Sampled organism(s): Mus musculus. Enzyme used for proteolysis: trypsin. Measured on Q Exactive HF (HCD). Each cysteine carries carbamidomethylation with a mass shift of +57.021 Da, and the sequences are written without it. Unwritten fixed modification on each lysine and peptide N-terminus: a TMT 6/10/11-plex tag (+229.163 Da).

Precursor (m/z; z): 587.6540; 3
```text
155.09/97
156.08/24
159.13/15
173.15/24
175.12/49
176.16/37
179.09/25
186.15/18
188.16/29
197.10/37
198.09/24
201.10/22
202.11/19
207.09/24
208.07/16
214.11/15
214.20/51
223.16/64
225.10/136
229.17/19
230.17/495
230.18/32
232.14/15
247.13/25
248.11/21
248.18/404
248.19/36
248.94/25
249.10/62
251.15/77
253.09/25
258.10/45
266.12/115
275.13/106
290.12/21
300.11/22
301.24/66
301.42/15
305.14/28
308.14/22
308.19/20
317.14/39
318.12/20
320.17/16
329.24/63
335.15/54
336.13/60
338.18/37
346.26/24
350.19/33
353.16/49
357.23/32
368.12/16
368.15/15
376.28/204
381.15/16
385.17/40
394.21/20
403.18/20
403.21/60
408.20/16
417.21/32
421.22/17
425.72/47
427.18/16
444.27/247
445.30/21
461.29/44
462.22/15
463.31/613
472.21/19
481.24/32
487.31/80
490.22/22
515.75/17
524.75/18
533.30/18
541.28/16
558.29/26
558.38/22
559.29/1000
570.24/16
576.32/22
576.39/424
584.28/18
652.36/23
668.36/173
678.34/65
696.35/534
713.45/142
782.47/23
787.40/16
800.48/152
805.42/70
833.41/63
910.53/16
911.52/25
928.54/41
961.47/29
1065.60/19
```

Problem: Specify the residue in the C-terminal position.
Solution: That is lysine (K).

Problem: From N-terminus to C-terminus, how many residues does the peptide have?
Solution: 11 residues.

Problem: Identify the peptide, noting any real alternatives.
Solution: VDDHHQSHLSK
Estimated probability: 0.99

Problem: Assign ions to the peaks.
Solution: 376.28 [y1] | 463.31 [y2] | 576.39 [y3] | 713.45 [y4] | 357.23 [y4^2] | 800.48 [y5] | 928.54 [y6] | 1065.60 [y7] | 533.30 [y7^2] | 329.24 [b1] | 444.27 [b2] | 559.29 [b3] | 696.35 [b4] | 833.41 [b5] | 417.21 [b5^2] | 961.47 [b6] | 481.24 [b6^2] | 524.75 [b7^2] | 445.30 [y2-18] | 223.16 [y2-18^2] | 558.38 [y3-18] | 782.47 [y5-18] | 910.53 [y6-18] | 911.52 [y6-17] | 541.28 [b3-18] | 678.34 [b4-18] | 408.20 [b5-18^2] | 515.75 [b7-18^2] | 584.28 [b8-18^2] | 301.24 [a1] | 668.36 [a4] | 805.42 [a5] | 197.10 [internal-SH-28] | 207.09 [internal-SH-18] | 225.10 [internal-SH] | 247.13 [internal-HH-28] | 251.15 [internal-HL] | 253.09 [internal-DH] | 266.12 [internal-HQ] | 275.13 [internal-HH] | 320.17 [internal-SHL-18] | 335.15 [internal-HQS-18] | 338.18 [internal-SHL] | 353.16 [internal-HQS] | 368.12 [internal-DDH] | 403.18 [internal-HHQ] | 490.22 [internal-HHQS] | 230.17 [tag ion]

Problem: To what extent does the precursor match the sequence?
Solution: By calculation the m/z is 587.6530, which means an error of +1.7 ppm.